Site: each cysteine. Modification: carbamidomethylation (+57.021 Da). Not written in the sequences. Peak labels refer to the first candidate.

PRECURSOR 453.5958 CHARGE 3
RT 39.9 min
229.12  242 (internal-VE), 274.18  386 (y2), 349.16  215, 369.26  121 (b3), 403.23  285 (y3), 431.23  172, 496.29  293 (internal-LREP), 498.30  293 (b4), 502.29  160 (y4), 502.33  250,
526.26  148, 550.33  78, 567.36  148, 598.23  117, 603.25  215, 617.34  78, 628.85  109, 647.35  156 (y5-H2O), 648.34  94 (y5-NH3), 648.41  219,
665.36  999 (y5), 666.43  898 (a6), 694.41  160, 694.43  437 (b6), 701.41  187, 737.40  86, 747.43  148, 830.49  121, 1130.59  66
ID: VLREPVYVEVR
Match confidence: confident, 99%
Modifications: none; Elemental formula: C62H103N17O17; Calculated monoisotopic mass: 1357.7718 Da; Bonds covered: 6 of 10; Residues the ladder does not order: V1-R3, P5-V6, V10-R11

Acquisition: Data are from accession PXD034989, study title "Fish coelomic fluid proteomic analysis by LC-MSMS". The digest was prepared with trypsin. The data come from timsTOF Pro.